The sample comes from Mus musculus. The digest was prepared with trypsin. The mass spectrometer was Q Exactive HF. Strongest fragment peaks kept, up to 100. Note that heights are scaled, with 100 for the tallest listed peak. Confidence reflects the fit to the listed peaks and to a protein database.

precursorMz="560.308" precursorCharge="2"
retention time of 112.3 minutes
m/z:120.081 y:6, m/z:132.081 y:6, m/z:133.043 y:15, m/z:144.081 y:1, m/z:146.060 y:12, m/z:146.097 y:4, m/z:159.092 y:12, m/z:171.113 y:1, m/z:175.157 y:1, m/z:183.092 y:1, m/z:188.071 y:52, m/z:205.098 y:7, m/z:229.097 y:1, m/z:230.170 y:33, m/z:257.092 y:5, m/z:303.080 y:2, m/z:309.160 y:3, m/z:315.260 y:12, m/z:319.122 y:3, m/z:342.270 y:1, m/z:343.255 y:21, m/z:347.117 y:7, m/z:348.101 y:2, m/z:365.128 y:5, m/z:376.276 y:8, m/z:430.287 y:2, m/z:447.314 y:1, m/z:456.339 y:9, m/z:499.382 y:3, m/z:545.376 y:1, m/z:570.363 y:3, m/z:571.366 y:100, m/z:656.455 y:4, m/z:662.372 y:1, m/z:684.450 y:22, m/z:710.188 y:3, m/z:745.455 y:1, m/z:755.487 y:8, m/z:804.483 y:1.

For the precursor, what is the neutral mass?
1118.601 Da, calculated as (m/z − 1.00728) × 2.

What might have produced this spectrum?
#1 (tmt)-ILDIAC(cam)W: 99%

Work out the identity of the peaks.
  571.37 b3
  230.17 tag ion
  684.45 b4
  343.26 b1
  133.04 Imm-C(cam)
  159.09 Imm-W
  315.26 a1
  456.34 b2
  755.49 b5
  347.12 y2-H2O
  205.10 y1
  365.13 y2
  656.46 a4

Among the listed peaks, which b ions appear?
b1, b2, b3, b4 and b5.

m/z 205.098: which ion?
m/z 205.098: y1, the last residue (W), charge 1+.